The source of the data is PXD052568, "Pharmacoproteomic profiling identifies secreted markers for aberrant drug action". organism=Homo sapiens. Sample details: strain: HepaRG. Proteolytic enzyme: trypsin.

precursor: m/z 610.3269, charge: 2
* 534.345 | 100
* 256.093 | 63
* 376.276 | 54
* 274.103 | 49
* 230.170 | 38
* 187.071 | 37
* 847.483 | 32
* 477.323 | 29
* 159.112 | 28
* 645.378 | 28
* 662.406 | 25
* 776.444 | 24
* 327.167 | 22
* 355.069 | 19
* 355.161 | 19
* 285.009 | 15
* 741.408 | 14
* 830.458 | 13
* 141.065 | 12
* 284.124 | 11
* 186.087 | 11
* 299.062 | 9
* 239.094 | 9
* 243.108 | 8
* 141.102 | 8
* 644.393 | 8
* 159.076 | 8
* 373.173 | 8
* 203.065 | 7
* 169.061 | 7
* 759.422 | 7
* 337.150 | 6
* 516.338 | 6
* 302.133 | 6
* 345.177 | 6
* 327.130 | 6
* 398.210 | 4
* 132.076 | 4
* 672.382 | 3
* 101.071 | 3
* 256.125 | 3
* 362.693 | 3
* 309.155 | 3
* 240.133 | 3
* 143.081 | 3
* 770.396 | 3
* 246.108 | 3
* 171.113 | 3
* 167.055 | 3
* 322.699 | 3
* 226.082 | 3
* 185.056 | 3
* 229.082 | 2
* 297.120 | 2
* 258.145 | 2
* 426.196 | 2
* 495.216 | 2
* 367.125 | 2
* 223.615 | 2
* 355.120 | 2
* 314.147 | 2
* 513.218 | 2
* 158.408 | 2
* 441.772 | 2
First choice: ADSVANQGTK[TMT6plex]
Est. probability: 99%
Mods: a TMT 6/10/11-plex tag on K10; Formula: C47[13C]4H87N14[15N]O19; From protein: Ribosome-binding protein 1 (RRBP1, Q9P2E9); Protein's organism: Homo sapiens; Residues whose order the peaks leave open: A1-D2
Peak annotations:
* 534.345 | 100 "y3"
* 256.093 | 63 "b3-H2O"
* 376.276 | 54 "y1"
* 274.103 | 49 "b3"
* 230.170 | 38 "cleaved tag"
* 187.071 | 37 "b2"
* 847.483 | 32 "y6"
* 477.323 | 29 "y2"
* 159.112 | 28 "unknown"
* 645.378 | 28 "y4-NH3"
* 662.406 | 25 "y4"
* 776.444 | 24 "y5"
* 327.167 | 22 "unknown"
* 355.069 | 19 "unknown"
* 355.161 | 19 "b4-H2O"
* 285.009 | 15 "unknown"
* 741.408 | 14 "unknown"
* 830.458 | 13 "y6-NH3"
* 141.065 | 12 "unknown"
* 284.124 | 11 "DSV-H2O internal"
* 186.087 | 11 "AN internal"
* 299.062 | 9 "unknown"
* 239.094 | 9 "unknown"
* 243.108 | 8 "NQ internal"
* 141.102 | 8 "unknown"
* 644.393 | 8 "y4-H2O"
* 159.076 | 8 "a2"
* 373.173 | 8 "b4"
* 203.065 | 7 "DS internal"
* 169.061 | 7 "b2-H2O"
* 759.422 | 7 "y5-NH3"
* 337.150 | 6 "unknown"
* 516.338 | 6 "y3-H2O"
* 302.133 | 6 "DSV internal"
* 345.177 | 6 "a4"
* 327.130 | 6 "unknown"
* 398.210 | 4 "unknown"
* 132.076 | 4 "unknown"
* 672.382 | 3 "unknown"
* 101.071 | 3 "imm(Q)"
* 256.125 | 3 "unknown"
* 362.693 | 3 "unknown"
* 309.155 | 3 "unknown"
* 240.133 | 3 "SVA-H2O internal"
* 143.081 | 3 "unknown"
* 770.396 | 3 "unknown"
* 246.108 | 3 "a3"
* 171.113 | 3 "VA internal"
* 167.055 | 3 "unknown"
* 322.699 | 3 "unknown"
* 226.082 | 3 "unknown"
* 185.056 | 3 "DS-H2O internal"
* 229.082 | 2 "unknown"
* 297.120 | 2 "unknown"
* 258.145 | 2 "SVA internal"
* 426.196 | 2 "b5-H2O"
* 495.216 | 2 "unknown"
* 367.125 | 2 "unknown"
* 223.615 | 2 "unknown"
* 355.120 | 2 "unknown"
* 314.147 | 2 "ANQ internal"
* 513.218 | 2 "unknown"
* 158.408 | 2 "unknown"
* 441.772 | 2 "unknown"